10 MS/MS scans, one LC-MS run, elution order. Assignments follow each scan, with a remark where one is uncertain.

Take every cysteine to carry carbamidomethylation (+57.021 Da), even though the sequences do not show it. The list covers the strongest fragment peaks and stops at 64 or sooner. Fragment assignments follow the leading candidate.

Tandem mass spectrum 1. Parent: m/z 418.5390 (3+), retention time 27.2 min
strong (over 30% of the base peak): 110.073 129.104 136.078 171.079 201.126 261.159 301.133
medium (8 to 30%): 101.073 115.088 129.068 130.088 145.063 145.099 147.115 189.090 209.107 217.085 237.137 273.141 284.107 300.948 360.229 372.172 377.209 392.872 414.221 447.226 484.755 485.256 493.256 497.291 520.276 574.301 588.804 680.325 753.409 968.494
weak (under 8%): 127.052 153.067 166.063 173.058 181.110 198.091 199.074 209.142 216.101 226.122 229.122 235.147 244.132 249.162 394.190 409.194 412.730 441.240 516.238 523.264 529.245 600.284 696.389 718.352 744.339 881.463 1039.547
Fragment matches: -
Best candidate: not identified

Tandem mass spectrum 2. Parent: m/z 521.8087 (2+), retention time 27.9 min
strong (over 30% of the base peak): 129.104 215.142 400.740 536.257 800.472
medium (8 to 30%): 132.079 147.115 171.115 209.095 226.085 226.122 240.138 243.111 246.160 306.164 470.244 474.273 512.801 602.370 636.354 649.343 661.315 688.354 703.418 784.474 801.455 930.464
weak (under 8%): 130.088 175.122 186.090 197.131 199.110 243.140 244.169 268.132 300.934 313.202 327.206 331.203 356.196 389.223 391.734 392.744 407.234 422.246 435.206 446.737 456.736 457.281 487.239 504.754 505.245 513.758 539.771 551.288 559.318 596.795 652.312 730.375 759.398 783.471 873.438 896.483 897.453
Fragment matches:
400.74: y7(2+)
800.47: y7
215.14: a2
512.80: prec-H2O(2+)
246.16: y2
602.37: y5
474.27: y4
703.42: y6
175.12: y1
243.14: b2
391.73: y7-H2O(2+)
457.28: y8(2+)
327.21: internal PTK
Best candidate: EIPTKVEAR (0.90)
Mods: none | Cleavages seen: 7 of 8 | Protein match: UDP-glucose 4-epimerase (galE, A0AAW8RCQ2)
Looks chimeric with: NQLHEAGFK, charge 2, m/z 522.28; its peaks: y1 147.12, b2 243.11, b3 356.20, y4 422.25, y5 551.29, y6 688.35

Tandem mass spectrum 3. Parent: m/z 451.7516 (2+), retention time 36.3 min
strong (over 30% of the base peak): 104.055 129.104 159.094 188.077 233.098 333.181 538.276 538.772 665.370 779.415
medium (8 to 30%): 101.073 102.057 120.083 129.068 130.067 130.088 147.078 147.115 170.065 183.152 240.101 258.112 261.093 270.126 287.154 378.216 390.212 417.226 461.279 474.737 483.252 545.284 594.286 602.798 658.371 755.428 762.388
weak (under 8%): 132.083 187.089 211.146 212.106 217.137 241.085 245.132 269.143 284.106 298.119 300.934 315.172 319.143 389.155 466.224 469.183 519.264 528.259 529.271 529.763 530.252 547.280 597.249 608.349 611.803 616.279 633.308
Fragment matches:
120.08: immonium F
658.37: y6
378.22: y7(2+)
545.28: y5
101.07: immonium Q
417.23: y4
755.43: y7
245.13: b2
217.14: a2
528.26: y5-NH3
Best candidate: FPLQANGR (0.75)

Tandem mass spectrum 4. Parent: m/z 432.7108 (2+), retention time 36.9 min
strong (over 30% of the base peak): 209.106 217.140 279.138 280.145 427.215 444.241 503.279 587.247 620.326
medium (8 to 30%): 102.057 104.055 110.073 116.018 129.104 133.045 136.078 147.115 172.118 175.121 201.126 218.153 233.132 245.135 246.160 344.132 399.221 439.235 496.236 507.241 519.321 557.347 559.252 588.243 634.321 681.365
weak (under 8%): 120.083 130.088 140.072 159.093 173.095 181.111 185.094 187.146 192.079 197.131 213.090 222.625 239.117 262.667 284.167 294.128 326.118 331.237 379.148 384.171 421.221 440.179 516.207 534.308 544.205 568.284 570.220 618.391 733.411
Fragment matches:
503.28: y4
104.06: immonium M
634.32: y5
246.16: y2
175.12: y1
344.13: b3-H2O
102.06: a1
159.09: immonium W
213.09: b2-H2O
Best candidate: ETMAWAR (0.65)

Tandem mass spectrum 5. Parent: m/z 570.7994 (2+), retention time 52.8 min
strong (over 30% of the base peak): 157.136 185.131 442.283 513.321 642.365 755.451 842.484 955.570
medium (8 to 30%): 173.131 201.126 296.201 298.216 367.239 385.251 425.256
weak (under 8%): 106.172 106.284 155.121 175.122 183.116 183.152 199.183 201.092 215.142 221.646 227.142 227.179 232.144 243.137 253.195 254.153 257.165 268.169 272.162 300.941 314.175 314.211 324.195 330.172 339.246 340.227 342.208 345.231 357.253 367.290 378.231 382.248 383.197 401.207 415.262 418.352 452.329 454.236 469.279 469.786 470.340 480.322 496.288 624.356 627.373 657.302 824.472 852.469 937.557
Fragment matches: -
Best candidate: unidentified

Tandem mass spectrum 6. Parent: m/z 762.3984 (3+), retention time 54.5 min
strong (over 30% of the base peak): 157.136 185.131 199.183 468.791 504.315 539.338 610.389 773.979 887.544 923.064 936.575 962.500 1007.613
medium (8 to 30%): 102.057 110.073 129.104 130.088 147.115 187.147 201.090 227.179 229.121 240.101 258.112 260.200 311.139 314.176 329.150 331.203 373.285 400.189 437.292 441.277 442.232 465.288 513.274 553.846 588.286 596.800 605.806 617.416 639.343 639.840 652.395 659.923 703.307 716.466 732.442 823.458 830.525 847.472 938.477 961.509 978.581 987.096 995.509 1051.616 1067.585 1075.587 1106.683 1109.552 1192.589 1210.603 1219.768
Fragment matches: -
Best candidate: no peptide assigned

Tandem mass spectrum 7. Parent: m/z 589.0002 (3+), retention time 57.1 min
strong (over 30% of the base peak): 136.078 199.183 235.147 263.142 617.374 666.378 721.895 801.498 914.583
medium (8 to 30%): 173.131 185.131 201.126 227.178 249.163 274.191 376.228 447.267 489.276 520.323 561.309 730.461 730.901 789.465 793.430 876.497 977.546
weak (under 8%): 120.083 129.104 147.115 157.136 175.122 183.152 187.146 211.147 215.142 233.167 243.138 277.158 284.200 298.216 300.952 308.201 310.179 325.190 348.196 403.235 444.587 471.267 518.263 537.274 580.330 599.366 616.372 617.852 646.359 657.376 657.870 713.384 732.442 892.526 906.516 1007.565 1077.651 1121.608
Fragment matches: -
Best candidate: no reliable match

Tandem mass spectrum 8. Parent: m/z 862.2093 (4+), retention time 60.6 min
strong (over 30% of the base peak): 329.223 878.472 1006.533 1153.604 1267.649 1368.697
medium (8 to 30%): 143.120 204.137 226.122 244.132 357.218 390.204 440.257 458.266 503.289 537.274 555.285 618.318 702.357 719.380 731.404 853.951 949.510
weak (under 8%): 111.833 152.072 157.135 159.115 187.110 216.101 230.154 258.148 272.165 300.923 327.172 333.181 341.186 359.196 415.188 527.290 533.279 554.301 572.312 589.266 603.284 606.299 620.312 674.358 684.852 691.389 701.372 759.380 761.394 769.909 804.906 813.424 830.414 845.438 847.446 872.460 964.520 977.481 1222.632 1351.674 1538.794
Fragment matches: -
Best candidate: unidentified

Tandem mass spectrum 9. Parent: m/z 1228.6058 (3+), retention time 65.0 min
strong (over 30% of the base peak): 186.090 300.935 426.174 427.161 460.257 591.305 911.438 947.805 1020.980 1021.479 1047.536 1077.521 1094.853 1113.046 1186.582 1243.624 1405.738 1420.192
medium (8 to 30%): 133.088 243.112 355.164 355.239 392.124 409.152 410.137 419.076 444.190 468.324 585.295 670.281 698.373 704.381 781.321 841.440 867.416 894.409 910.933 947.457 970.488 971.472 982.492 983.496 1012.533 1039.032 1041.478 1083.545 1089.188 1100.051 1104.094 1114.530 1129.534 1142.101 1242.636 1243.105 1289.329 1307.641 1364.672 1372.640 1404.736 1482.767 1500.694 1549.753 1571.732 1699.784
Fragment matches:
911.44: b9
186.09: b2
427.16: b5-NH3
426.17: b5-H2O
444.19: b5
243.11: b3
781.32: b8-NH3
894.41: b9-NH3
1242.64: b12
1129.53: b11
670.28: b7
1041.48: b10-NH3
1549.75: b15
Best candidate: GQGSNPEQLFALGYSACFNSALEHIM[Oxidation]GQQKISGK (0.60)

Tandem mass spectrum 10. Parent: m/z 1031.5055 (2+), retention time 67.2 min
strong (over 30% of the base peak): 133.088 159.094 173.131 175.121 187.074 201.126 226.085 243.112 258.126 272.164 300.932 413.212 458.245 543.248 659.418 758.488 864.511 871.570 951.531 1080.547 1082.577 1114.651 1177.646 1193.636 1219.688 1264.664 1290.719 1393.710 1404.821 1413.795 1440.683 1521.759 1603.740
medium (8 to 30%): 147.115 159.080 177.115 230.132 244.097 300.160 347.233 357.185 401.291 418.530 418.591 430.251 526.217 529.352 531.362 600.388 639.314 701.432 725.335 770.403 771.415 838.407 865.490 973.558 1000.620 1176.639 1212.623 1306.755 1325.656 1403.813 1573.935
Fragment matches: -
Best candidate: no peptide assigned

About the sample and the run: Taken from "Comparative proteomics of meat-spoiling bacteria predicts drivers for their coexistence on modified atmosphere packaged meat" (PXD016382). Recorded for this sample: material: bacterial cells; medium: meat simulation medium; time: exponential growth phase. Digest: trypsin. Precursors were fragmented using HCD; instrument: Q Exactive HF-X.